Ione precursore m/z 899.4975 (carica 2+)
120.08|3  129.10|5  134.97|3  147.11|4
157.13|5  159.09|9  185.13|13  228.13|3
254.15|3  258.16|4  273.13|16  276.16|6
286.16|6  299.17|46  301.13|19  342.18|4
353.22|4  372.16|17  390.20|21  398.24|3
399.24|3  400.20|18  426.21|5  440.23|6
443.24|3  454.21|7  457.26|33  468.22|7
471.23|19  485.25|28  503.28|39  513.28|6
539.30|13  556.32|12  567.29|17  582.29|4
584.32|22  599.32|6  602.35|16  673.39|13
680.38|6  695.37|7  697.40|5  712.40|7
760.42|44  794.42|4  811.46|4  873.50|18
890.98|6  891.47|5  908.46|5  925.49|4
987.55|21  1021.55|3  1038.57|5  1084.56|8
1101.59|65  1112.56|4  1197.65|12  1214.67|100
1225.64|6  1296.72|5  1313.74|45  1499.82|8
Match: IANWVINNISAVLNEK
Probability: 0.99
Precursor error: +1.1 ppm
Cleavages seen: 14 of 15
Protein: Aspartyl/glutamyl-tRNA(Asn/Gln) amidotransferase subunit B (gatB, B2UMA7)
Protein positions: 353-368
Species: Akkermansia muciniphila
Observed mass: 1796.980 Da
Order not shown by the fragments: I1-A2
Ion assignments: y1-H2O 129.10, y1 147.11, a2 157.13, imm(W) 159.09, b2 185.13, internal IN 228.13, internal NW-CO 273.13, y2 276.16, internal WV 286.16, b3 299.17, internal NW 301.13, internal INN 342.18, internal ANW 372.16, y3 390.20, internal AVLN 398.24, internal WVI 399.24, internal NWV 400.20, a4 457.26, b4-NH3 468.22, internal ANWV 471.23, b4 485.25, y4 503.28, internal NWVI 513.28, a5 556.32, b5-NH3 567.29, b5 584.32, y5 602.35, y6 673.39, b6-NH3 680.38, b6 697.40, y7 760.42, b7-NH3 794.42, y8 873.50, prec-NH3++ 890.98, b8-NH3 908.46, b8 925.49, y9 987.55, b9-NH3 1021.55, b9 1038.57, y10-NH3 1084.56, y10 1101.59, y11-NH3 1197.65, y11 1214.67, y12-NH3 1296.72, y12 1313.74, y13 1499.82

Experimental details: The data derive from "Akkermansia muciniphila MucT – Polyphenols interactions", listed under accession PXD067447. This sample is of Akkermansia muciniphila ATCC BAA-835 origin. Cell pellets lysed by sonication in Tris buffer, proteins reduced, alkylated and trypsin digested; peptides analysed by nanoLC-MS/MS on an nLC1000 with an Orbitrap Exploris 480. The sample: strain: MucT (ATCC BAA-835); material: cells; medium: basal medium; treatment: vehicle control; time: 12 h. Digestion protease: trypsin. Instrument: Orbitrap Exploris 480 (fragmentation by HCD).